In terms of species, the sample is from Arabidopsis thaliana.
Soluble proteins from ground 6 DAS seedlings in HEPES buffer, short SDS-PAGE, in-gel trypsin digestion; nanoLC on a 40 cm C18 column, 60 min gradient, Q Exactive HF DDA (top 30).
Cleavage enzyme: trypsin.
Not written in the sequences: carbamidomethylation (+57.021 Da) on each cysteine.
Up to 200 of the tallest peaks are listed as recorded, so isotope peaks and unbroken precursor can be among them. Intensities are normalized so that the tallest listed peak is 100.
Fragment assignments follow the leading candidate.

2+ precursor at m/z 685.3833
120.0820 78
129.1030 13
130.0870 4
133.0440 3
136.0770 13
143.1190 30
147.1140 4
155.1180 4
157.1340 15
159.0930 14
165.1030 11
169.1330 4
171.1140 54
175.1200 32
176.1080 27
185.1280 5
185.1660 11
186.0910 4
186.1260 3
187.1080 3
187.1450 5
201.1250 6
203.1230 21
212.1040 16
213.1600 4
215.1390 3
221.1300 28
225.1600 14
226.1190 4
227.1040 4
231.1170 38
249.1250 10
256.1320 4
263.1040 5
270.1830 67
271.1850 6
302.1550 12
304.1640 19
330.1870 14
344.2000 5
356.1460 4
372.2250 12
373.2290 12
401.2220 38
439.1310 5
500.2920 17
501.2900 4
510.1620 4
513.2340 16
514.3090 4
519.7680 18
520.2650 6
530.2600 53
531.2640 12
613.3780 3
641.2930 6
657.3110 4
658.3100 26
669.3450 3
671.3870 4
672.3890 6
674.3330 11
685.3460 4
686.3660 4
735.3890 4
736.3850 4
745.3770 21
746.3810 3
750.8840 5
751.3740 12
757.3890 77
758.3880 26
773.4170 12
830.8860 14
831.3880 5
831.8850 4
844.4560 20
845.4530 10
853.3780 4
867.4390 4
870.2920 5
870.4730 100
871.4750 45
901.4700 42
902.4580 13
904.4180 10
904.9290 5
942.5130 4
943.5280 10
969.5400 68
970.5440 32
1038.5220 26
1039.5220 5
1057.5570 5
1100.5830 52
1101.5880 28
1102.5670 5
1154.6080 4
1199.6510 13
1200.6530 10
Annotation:
  870.47 y7
  757.39 y6
  969.54 y8
  270.18 b3
  171.11 b2
  530.26 y4
  1100.58 y9
  871.48 y7 M+1
  231.12 internal VM
  401.22 b4
  970.54 y8 M+1
  175.12 y1
  143.12 a2
  1101.59 y9 M+1
  758.39 y6 M+1
  203.12 internal VM-CO
  304.16 y2
  500.29 b5
  513.23 y4-NH3
  330.19 internal VVM
  1199.65 y10
  373.23 a4
  531.26 y4 M+1
  185.17 internal VI-CO
  1200.65 y10 M+1
  641.29 y5-NH3
  271.19 b3 M+1
  344.20 internal MVI
  213.16 internal VI
  226.12 internal QP
  356.15 internal PEE
  227.10 internal PE
  613.38 b6
Match: AVVMVIVQPEER (99%)
Modified residues: none; Matched intensity: 58%; Precursor neutral mass: 1368.752 Da; Order taken from the database: A1-V2, V7-Q8, P9-E10